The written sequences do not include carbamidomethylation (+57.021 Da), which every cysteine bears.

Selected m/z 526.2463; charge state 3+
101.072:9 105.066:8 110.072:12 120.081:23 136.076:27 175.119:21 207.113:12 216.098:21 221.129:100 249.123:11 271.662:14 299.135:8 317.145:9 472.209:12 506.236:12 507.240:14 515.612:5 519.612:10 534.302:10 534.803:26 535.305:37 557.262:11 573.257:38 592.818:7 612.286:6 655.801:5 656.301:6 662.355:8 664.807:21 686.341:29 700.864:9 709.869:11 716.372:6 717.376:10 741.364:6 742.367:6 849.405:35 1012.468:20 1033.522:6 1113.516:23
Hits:
1) TFSQTYYLTCHR (confidence 99%)
Molecular formula: C70H101N19O21S
Calculated mass: 1575.7140 Da
Share of listed intensity explained: 67%
Backbone bonds with an ion: 8 of 11
Neutral mass: 1575.717 Da
Explained peaks: {"Imm-Q": 101.072, "Imm-H": 110.072, "Imm-F": 120.081, "Imm-Y": 136.076, "y1": 175.119, "int(SQ)": 216.098, "a2": 221.129, "b2": 249.123, "int(SQT-H2O)": 299.135, "int(SQT)": 317.145, "y3": 472.209, "y8++": 557.262, "y4": 573.257, "y9-H2O++": 612.286, "y10-H2O++": 655.801, "y10-H2O++ isotope": 656.301, "y10++": 664.807, "y5": 686.341, "y6": 849.405, "y7": 1012.468, "y8": 1113.516}

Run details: Taxonomy: Homo sapiens. Protease used: trypsin. The method of fragmentation was HCD.